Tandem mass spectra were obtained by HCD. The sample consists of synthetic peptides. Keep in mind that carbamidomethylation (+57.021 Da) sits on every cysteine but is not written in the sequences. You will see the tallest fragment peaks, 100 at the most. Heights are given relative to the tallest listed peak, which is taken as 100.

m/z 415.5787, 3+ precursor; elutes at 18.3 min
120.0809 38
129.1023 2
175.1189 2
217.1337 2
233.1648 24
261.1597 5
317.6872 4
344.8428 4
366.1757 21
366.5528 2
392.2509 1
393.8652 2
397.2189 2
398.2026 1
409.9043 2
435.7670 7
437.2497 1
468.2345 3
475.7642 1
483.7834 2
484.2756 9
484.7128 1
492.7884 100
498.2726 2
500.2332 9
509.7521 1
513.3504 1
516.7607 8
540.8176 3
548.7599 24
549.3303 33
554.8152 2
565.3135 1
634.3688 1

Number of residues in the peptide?
10 residues.

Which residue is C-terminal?
Arginine, R.

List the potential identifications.
FLNSNRPKIR, probability 0.99

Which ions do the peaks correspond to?
120.0809 imm F, 175.1189 y1+, 233.1648 a2+, 261.1597 b2+, 366.5528 y9+++, 392.2509 y6++, 409.9043 prec-NH3+++, 435.7670 y7++, 483.7834 y8-H2O++, 484.2756 y8-NH3++, 492.7884 y8++, 513.3504 y4+, 540.8176 y9-NH3++, 549.3303 y9++